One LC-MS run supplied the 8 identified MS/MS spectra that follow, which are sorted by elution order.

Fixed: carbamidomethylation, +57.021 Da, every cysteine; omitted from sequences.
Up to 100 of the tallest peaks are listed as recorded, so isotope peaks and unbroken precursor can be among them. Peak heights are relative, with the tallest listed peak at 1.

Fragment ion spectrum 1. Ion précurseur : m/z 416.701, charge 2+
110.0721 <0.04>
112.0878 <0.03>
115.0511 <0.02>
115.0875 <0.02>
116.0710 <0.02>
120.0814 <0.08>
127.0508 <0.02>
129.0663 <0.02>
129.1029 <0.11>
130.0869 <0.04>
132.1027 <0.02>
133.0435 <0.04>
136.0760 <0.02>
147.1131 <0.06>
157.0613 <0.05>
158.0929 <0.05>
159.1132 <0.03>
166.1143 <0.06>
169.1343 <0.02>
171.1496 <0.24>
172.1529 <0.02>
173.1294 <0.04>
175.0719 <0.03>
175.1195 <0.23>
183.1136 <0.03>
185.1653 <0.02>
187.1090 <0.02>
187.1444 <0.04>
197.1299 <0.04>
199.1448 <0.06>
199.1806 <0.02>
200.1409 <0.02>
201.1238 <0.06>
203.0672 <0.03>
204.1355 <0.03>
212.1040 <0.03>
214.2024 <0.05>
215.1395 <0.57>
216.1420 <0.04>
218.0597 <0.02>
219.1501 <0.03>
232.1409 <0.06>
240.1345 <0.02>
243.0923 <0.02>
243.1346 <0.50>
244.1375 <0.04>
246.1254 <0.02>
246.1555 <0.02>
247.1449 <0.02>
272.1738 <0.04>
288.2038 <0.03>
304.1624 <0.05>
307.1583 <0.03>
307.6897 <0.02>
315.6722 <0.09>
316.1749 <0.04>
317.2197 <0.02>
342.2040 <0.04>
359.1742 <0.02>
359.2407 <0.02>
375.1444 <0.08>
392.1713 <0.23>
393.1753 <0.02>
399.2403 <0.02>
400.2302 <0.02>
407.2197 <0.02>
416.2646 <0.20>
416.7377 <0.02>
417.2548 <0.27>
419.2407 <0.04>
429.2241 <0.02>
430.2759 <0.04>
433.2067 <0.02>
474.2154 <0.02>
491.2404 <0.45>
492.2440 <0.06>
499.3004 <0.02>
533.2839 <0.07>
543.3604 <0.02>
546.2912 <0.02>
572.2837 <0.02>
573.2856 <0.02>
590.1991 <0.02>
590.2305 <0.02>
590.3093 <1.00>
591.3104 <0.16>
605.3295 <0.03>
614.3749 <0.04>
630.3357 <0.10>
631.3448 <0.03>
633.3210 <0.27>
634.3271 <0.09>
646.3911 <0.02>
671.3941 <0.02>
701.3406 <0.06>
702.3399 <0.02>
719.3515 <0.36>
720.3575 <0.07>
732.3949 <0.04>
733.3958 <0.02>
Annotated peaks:
175.1195,y1
272.1738,y2
419.2407,y3
533.2839,y4
630.3357,y5
315.6722,y5²⁺
203.0672,b2
158.0929,y1-NH3
307.1583,y5-NH3²⁺
175.0719,a2
112.0878,immonium R-NH3
120.0814,immonium F
316.1749,y5²⁺+i
631.3448,y5+i
Suggested sequence: SDPNFPR
Match probability: 90%
Bond coverage: 5 of 6
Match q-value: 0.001
Precursor neutral mass: 831.387 Da

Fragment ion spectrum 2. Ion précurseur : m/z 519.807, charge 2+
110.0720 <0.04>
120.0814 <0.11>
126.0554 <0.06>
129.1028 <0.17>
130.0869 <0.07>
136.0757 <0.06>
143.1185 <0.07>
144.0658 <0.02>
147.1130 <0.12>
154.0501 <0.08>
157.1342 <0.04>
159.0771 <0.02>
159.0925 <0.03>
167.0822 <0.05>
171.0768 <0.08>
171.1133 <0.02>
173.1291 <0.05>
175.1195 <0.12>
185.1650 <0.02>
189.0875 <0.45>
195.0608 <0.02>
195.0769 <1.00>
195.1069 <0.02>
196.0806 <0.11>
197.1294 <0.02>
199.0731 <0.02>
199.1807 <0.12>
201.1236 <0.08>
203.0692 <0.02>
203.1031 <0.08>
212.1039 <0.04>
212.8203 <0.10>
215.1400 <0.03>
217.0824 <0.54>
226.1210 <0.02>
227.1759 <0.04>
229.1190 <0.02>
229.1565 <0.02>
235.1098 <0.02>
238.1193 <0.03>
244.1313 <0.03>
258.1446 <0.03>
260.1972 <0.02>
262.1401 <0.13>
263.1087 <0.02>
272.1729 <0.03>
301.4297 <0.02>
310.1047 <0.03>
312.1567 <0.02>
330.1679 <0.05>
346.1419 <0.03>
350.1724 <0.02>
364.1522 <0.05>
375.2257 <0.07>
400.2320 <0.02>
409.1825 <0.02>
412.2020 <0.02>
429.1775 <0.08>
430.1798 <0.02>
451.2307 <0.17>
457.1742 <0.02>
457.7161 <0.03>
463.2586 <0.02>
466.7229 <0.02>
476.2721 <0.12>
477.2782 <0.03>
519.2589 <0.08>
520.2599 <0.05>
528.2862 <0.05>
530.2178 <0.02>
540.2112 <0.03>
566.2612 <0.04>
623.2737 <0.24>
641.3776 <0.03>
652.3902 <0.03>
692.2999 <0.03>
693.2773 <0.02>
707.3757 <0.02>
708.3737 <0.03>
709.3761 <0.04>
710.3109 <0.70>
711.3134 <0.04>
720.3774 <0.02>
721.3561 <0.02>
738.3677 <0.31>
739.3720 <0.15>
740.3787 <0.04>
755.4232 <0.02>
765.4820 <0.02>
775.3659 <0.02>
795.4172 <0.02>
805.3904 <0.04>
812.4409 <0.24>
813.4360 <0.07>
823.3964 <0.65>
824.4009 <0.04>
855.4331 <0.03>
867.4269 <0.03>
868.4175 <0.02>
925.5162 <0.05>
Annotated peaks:
175.1195,y1
272.1729,y2
400.2320,y3
528.2862,y4
641.3776,y5
755.4232,y6
812.4409,y7
925.5162,y8
463.2586,y8²⁺
227.1759,b2
795.4172,y7-NH3
199.1807,a2
Suggested sequence: ILGNLQQPR
Match probability: 90%
Bond coverage: 8 of 8
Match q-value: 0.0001
Precursor neutral mass: 1037.599 Da

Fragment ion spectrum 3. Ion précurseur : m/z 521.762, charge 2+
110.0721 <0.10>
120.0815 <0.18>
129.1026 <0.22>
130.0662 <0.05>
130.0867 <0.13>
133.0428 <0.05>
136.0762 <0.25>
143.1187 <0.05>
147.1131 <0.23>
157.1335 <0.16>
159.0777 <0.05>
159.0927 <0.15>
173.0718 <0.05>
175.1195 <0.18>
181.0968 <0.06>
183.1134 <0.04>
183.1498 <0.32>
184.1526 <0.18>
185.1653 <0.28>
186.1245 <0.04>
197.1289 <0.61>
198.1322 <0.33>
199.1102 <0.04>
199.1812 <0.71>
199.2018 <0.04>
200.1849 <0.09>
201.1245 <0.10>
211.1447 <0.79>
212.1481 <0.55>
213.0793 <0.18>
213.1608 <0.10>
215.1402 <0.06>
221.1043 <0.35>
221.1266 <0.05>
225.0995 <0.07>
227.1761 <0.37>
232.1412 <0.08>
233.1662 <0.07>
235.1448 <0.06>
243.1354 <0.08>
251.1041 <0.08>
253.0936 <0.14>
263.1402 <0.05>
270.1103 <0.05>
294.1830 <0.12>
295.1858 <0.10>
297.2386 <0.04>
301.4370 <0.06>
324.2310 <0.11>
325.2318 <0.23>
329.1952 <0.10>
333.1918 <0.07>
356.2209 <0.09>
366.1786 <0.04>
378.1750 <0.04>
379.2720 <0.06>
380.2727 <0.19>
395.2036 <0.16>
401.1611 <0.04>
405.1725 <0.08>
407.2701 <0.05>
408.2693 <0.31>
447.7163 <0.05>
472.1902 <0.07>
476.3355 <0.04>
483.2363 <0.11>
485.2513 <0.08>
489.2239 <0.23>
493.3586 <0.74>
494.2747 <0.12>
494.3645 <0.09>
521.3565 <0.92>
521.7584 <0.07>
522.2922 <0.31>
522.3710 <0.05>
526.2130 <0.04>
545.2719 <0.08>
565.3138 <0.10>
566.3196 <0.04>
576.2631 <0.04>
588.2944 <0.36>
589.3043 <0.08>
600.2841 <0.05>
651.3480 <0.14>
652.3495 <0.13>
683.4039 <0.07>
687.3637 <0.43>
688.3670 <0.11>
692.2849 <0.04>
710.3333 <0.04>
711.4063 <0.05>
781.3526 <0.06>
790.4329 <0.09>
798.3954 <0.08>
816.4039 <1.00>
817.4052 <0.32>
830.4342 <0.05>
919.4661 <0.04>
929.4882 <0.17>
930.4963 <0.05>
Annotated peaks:
147.1131,y1
333.1918,y2
790.4329,y6
253.0936,b2
366.1786,b3
526.2130,b4
710.3333,b6
129.1026,y1-H2O
130.0867,y1-NH3
225.0995,a2
110.0721,immonium H
133.0428,immonium C(cam)
159.0927,immonium W
Suggested sequence: DHICIAWK
Match probability: 90%
Bond coverage: 5 of 7
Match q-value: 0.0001
Precursor neutral mass: 1041.509 Da
Likely also present: LLEVVCGPR/2 at m/z 521.79, with y1 175.1195, b2 227.1761, y3 329.1952, b3 356.2209, y4 489.2239, y5 588.2944, y6 687.3637, y7 816.4039, y8 929.4882

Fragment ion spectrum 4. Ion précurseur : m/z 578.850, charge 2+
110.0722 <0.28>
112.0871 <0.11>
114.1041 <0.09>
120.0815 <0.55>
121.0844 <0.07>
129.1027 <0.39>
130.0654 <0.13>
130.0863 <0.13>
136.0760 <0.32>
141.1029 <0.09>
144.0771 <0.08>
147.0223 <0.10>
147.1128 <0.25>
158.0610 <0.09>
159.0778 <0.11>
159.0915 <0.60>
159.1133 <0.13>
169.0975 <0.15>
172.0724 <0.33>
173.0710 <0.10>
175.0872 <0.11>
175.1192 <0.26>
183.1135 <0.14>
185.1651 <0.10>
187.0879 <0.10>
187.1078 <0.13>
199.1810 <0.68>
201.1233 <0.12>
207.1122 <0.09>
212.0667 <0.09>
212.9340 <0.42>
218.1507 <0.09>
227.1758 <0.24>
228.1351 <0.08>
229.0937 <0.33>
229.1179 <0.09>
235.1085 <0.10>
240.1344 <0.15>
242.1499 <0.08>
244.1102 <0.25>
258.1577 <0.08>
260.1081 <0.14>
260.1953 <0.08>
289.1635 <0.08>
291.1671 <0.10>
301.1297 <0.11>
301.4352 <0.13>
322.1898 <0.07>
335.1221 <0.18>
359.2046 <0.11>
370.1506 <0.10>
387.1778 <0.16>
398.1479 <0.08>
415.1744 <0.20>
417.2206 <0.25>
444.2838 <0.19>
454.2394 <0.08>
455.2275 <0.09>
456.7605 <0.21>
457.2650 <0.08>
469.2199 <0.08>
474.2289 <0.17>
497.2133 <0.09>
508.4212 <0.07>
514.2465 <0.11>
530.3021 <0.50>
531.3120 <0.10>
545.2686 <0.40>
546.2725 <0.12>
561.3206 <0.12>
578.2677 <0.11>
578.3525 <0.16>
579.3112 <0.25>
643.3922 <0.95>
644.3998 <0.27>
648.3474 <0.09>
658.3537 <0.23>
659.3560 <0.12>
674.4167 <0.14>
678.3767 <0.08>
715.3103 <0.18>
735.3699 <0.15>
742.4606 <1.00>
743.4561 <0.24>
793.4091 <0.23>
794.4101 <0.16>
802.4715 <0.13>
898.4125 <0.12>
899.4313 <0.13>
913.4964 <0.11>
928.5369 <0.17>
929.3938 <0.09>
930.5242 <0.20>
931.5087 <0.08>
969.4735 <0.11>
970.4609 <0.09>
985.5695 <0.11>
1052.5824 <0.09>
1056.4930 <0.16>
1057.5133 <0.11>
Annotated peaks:
147.1128,y1
218.1507,y2
561.3206,y5
674.4167,y6
802.4715,y7
930.5242,y8
227.1758,b2
129.1027,y1-H2O
130.0863,y1-NH3
201.1233,y2-NH3
913.4964,y8-NH3
456.7605,y8-H2O²⁺
199.1810,a2
457.2650,y8-H2O²⁺+i
Suggested sequence: LLQQIETIAK
Match probability: 90%
Bond coverage: 6 of 9
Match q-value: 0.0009
Precursor neutral mass: 1155.685 Da
Likely also present: NGGWVLIQNR/2 at m/z 578.82, with b2 172.0724, y1 175.1192, b3 229.0937, y2 289.1635, b4 415.1744, y3 417.2206, y4 530.3021, y5 643.3922, y6 742.4606, y7 928.5369

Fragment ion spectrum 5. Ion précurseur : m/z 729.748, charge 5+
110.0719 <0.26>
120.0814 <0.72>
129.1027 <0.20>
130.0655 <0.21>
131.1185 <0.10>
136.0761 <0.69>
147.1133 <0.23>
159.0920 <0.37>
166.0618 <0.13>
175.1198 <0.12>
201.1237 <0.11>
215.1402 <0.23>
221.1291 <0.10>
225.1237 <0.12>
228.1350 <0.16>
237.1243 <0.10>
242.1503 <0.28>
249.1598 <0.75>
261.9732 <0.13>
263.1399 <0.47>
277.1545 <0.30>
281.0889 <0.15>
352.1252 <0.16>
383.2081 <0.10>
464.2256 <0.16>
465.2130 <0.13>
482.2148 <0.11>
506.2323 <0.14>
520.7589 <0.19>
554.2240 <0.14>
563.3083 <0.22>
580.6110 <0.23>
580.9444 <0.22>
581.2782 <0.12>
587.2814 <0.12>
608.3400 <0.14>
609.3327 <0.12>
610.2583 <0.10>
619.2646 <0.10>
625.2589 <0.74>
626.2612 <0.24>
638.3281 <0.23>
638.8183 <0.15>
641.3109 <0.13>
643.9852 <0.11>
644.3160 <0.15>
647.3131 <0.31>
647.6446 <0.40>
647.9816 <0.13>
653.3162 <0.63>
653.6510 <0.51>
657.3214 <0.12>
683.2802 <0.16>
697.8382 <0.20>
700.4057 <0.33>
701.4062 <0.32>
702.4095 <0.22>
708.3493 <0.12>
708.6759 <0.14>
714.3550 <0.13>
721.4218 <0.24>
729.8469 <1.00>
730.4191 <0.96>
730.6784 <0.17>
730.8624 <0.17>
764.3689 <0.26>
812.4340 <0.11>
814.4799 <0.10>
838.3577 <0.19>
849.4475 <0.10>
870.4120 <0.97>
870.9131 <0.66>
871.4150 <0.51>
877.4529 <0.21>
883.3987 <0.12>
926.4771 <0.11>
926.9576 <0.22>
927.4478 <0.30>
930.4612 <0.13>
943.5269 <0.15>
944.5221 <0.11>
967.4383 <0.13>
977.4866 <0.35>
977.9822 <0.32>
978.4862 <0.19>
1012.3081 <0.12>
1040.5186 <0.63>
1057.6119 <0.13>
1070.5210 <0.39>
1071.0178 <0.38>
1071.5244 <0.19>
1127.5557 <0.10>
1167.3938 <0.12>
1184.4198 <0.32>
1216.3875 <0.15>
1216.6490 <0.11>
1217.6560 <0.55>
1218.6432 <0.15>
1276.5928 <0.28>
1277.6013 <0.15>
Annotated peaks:
175.1198,y1
764.3689,y6
1276.5928,y11
870.4120,y16²⁺
580.6110,y16³⁺
926.9576,y17²⁺
977.4866,y18²⁺
1070.5210,y19²⁺
554.2240,b5
625.2589,b6
482.2148,b10-H2O²⁺
464.2256,internal-PASHA
110.0719,immonium H
120.0814,immonium F
136.0761,immonium Y
159.0920,immonium W
580.9444,y16³⁺+i
581.2782,y16³⁺+2i
626.2612,b6+i
870.9131,y16²⁺+i
871.4150,y16²⁺+2i
977.9822,y18²⁺+i
978.4862,y18²⁺+2i
1071.0178,y19²⁺+i
1071.5244,y19²⁺+2i
1277.6013,y11+i
Suggested sequence: HDDSVAPGTTFTYIWTLPASHAPGKDDTNCLTR
Match probability: 90%
Bond coverage: 9 of 32
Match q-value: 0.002
Precursor neutral mass: 3643.704 Da

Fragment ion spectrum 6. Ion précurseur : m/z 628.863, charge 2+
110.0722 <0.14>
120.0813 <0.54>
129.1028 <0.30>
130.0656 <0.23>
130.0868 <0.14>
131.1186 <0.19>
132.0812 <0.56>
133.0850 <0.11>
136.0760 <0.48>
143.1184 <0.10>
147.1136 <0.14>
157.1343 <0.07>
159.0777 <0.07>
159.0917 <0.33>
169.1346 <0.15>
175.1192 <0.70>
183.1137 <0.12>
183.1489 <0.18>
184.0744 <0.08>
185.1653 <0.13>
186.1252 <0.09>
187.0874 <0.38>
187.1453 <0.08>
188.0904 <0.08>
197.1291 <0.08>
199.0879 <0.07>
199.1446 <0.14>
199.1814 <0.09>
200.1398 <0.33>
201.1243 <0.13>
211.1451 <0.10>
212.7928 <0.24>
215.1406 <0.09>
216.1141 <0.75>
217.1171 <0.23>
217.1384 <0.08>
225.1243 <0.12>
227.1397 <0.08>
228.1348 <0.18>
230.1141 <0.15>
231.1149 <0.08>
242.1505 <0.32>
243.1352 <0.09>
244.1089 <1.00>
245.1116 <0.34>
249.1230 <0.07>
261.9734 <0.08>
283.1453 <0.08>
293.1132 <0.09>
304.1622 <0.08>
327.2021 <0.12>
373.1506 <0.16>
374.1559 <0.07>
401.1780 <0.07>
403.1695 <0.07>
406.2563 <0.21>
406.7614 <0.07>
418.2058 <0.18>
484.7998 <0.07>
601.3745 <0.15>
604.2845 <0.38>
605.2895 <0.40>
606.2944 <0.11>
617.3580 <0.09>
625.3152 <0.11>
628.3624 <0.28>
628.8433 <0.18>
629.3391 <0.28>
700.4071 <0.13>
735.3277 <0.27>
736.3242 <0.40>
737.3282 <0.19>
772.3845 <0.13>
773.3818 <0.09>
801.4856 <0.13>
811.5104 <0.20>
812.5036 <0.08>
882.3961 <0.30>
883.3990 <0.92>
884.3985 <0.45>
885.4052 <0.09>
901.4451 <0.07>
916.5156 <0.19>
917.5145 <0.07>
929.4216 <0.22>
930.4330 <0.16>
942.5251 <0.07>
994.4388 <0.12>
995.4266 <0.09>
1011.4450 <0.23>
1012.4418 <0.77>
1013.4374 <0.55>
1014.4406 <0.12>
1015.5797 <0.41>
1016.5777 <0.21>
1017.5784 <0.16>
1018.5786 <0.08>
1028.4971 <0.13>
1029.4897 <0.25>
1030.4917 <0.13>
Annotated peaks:
175.1192,y1
617.3580,y5
801.4856,y7
916.5156,y8
1015.5797,y9
242.1505,b2
225.1243,b2-NH3
917.5145,y8+i
1016.5777,y9+i
1017.5784,y9+2i
1018.5786,y9+3i
Suggested sequence: LQVDALLDTIR
Match probability: 90%
Bond coverage: 5 of 10
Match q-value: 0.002
Precursor neutral mass: 1255.711 Da

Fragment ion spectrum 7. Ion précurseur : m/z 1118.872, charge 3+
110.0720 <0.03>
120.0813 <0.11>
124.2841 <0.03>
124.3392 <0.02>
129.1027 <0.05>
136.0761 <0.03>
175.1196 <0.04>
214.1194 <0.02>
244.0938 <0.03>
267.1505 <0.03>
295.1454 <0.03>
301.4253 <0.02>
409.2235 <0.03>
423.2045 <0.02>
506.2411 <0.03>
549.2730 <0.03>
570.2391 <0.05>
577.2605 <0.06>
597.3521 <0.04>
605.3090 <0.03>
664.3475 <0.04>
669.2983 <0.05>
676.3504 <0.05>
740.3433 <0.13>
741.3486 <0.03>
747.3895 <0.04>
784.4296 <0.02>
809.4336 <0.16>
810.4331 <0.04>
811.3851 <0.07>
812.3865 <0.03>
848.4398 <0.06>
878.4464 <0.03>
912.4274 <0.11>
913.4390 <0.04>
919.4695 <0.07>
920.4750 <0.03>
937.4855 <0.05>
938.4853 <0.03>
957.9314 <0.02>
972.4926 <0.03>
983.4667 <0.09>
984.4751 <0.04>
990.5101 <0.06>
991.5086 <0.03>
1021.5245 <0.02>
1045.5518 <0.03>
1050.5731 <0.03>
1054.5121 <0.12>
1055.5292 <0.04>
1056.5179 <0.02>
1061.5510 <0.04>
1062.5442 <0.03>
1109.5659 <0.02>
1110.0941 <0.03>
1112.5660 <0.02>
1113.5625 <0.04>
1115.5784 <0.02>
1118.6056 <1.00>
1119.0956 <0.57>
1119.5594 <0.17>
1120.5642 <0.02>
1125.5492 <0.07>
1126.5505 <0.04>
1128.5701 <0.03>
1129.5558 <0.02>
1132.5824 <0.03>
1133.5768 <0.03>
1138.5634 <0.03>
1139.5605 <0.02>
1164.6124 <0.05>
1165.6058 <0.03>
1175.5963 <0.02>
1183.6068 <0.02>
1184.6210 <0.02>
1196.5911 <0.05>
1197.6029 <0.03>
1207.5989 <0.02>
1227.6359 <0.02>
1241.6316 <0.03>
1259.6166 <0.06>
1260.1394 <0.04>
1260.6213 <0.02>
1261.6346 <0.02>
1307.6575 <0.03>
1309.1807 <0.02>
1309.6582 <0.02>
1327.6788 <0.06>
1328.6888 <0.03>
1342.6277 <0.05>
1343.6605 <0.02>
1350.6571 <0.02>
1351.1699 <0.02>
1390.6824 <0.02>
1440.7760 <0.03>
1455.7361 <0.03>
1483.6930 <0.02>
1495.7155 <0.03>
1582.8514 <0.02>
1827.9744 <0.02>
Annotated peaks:
175.1196,y1
597.3521,y5
809.4336,y7
937.4855,y8
1050.5731,y9
1164.6124,y10
1327.6788,y11
664.3475,y11²⁺
1440.7760,y12
1582.8514,y14
1241.6316,y22²⁺
1350.6571,y24²⁺
295.1454,b2
423.2045,b4
957.9314,b18²⁺
919.4695,y8-H2O
1309.6582,y11-H2O
747.3895,y13-H2O²⁺
1045.5518,y19-H2O²⁺
1109.5659,y20-H2O²⁺
1110.0941,y20-NH3²⁺
1175.5963,y21-NH3²⁺
506.2411,b5-H2O
267.1505,a2
110.0720,immonium H
120.0813,immonium F
136.0761,immonium Y
810.4331,y7+i
920.4750,y8-H2O+i
938.4853,y8+i
1165.6058,y10+i
1328.6888,y11+i
1351.1699,y24²⁺+i
Suggested sequence: FFAGTMSMDMKPDVVDAALYNLQPDHSVVR
Match probability: 90%
Bond coverage: 13 of 29
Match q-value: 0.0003
Precursor neutral mass: 3353.594 Da

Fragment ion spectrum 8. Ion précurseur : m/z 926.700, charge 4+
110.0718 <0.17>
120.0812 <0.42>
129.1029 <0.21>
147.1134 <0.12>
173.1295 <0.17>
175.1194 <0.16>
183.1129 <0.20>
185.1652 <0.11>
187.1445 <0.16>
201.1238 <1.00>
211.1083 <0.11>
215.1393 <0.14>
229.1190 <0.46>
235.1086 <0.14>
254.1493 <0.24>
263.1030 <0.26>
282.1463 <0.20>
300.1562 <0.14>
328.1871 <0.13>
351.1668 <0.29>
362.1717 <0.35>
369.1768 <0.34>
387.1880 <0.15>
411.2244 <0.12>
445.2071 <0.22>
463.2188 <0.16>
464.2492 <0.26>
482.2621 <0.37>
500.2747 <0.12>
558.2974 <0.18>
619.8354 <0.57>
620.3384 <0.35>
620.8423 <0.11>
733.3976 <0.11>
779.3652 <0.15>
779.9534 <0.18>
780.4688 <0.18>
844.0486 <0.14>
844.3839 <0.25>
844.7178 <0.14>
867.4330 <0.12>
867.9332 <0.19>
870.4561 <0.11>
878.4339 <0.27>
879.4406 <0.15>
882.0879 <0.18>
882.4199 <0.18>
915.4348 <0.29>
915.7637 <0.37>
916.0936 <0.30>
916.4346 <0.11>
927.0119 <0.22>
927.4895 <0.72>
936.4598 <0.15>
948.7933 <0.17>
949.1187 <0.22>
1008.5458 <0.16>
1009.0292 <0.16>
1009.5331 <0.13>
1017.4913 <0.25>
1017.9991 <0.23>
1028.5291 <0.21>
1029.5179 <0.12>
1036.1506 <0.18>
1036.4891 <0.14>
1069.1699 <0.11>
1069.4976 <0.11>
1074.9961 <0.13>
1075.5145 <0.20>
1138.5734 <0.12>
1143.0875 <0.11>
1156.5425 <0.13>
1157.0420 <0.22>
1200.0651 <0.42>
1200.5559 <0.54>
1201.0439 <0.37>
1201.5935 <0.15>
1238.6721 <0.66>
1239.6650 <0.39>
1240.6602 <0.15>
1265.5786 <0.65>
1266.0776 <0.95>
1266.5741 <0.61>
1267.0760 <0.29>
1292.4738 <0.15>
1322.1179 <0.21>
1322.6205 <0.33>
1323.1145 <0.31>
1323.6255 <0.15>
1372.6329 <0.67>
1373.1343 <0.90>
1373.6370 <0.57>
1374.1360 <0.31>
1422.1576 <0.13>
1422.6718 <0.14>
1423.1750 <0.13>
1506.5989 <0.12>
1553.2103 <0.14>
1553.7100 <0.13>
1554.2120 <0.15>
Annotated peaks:
175.1194,y1
733.3976,y6
870.4561,y7
464.2492,y8²⁺
1028.5291,y9
1238.6721,y11
619.8354,y11²⁺
867.4330,y15²⁺
1017.4913,y17²⁺
1074.9961,y18²⁺
1156.5425,y19²⁺
1200.0651,y20²⁺
1265.5786,y21²⁺
844.0486,y21³⁺
1322.1179,y22²⁺
1372.6329,y23²⁺
915.4348,y23³⁺
1422.1576,y24²⁺
1553.2103,y26²⁺
229.1190,b2
300.1562,b3
387.1880,b4
500.2747,b5
211.1083,b2-H2O
282.1463,b3-H2O
369.1768,b4-H2O
482.2621,b5-H2O
201.1238,a2
187.1445,internal-TI-CO
215.1393,internal-TI
235.1086,internal-DF-CO
263.1030,internal-DF
328.1871,internal-LVD
362.1717,internal-VDF
463.2188,internal-DFVT
110.0718,immonium H
120.0812,immonium F
620.3384,y11²⁺+i
620.8423,y11²⁺+2i
844.3839,y21³⁺+i
844.7178,y21³⁺+2i
867.9332,y15²⁺+i
915.7637,y23³⁺+i
916.0936,y23³⁺+2i
916.4346,y23³⁺+3i
1017.9991,y17²⁺+i
1157.0420,y19²⁺+i
1239.6650,y11+i
1240.6602,y11+2i
1266.0776,y21²⁺+i
1266.5741,y21²⁺+2i
1267.0760,y21²⁺+3i
1322.6205,y22²⁺+i
1323.1145,y22²⁺+2i
1323.6255,y22²⁺+3i
1373.1343,y23²⁺+i
1373.6370,y23²⁺+2i
1374.1360,y23²⁺+3i
1553.7100,y26²⁺+i
1554.2120,y26²⁺+2i
Suggested sequence: EVASLVDFVTIMSYDYHGHWDPITGHNSPLFR
Match probability: 99%
Bond coverage: 20 of 31
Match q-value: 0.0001
Precursor neutral mass: 3702.771 Da

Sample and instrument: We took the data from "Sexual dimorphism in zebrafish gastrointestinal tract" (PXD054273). In terms of species, the sample is from Danio rerio. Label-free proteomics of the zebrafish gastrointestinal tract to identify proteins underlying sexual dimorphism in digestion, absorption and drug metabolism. Sample conditions: material: gastrointestinal tract. Digest: trypsin. Setup: Q Exactive HF, HCD.